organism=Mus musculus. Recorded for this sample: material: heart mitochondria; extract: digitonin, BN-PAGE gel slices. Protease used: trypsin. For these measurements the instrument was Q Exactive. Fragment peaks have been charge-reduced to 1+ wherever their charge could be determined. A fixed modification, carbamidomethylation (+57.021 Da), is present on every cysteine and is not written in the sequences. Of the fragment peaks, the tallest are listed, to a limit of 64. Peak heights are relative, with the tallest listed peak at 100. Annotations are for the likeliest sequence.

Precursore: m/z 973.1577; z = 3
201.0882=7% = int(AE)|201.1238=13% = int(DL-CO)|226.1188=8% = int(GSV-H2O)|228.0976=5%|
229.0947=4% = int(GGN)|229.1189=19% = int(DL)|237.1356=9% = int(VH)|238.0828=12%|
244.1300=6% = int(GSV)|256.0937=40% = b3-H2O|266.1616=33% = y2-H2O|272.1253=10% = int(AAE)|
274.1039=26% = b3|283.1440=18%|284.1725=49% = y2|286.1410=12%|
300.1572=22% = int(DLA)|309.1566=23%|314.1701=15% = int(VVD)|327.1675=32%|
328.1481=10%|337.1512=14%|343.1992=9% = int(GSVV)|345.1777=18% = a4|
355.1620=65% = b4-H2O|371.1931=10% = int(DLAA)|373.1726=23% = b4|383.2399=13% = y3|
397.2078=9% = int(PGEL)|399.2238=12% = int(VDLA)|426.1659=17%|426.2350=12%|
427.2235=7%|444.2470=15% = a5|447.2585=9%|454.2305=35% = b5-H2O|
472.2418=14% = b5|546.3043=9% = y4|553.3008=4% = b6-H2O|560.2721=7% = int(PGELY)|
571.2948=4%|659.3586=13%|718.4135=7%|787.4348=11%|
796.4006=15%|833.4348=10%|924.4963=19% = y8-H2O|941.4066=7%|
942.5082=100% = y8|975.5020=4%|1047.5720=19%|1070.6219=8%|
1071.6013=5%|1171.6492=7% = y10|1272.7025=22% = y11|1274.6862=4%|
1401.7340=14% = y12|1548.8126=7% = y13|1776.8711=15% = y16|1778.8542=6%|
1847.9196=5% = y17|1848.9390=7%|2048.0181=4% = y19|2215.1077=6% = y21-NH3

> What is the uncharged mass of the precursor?
(m/z − 1.00728) × 3 = 2916.451 Da.

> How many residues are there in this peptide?
Number of residues: 28.

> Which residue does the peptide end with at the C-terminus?
K = lysine.

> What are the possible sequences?
  EGSVVVDLAAEAGGNFETTKPGELYVHK 0.99

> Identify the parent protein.
NAD(P) transhydrogenase, mitochondrial (Nnt, Q61941), residues 339 to 366.